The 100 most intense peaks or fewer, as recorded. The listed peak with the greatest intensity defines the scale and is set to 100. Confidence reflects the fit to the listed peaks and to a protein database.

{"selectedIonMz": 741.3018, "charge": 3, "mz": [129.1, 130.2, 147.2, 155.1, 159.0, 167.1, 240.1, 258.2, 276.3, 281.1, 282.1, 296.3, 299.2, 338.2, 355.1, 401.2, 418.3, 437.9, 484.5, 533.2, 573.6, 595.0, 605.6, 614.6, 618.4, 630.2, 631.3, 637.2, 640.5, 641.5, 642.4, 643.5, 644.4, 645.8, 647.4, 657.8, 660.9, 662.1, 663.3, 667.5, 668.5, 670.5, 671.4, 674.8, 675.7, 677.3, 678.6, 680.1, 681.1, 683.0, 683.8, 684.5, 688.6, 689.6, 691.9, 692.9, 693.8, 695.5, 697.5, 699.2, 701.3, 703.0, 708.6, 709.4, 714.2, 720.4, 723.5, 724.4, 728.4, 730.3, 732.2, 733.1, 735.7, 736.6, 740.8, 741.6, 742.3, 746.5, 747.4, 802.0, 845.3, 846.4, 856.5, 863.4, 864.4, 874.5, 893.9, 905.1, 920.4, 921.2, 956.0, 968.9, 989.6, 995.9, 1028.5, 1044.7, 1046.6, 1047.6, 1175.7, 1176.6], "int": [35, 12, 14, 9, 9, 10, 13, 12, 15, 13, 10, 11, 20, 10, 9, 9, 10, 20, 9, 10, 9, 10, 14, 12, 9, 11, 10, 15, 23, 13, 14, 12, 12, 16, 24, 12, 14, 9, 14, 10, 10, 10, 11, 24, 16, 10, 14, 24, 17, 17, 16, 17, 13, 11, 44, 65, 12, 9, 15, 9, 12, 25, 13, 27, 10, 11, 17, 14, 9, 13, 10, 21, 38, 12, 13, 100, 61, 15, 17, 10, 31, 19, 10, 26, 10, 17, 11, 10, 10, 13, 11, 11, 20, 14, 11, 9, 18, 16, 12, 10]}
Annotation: 692.9 [b19+++], 735.7 [p-H2O+++], 129.1 [y1-H2O+], 845.3 [b16++], 863.4 [b7+], 703.0 [b13++], 674.8 [b12++ or y18+++], 680.1 [y13++], 647.4 [y5+], 437.9 [y8++], 989.6 [y9+], 1046.6 [y10+], 874.5 [y8+], 276.3 [y2+], 746.5 [y6+], 147.2 [y1+], 1175.7 [y11+], 802.0 [y15++], 856.5 [y8-H2O+], 864.4 [b7+ 13C], 533.2 [y4+], 338.2 [b3+]
Peptide matches:
* EAHS(ph)DENPSEGDGAVNKEEK	98%
Chemical formula: C85H133N26O42P; Monoisotopic mass: 2220.8808 Da; Mass error: +1.2 ppm; Share of listed intensity explained: 29%; Backbone bonds with an ion: 13 of 19; From protein: Rho guanine nucleotide exchange factor 12 (ARHGEF12, Q9NZN5); Taxon: Homo sapiens; Stretches of unproven order: E1-H3, S4-D5, E6-N7, P8-S9, K17-E18

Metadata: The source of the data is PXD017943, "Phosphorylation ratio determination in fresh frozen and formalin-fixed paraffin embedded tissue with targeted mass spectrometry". The analysed material came from Homo sapiens. Sample conditions: material: fresh frozen brain tissue; clinical group: normal brain. The mass spectrometer used for acquisition was Orbitrap Fusion Lumos. The fragment scans are low resolution (about ±0.5 m/z).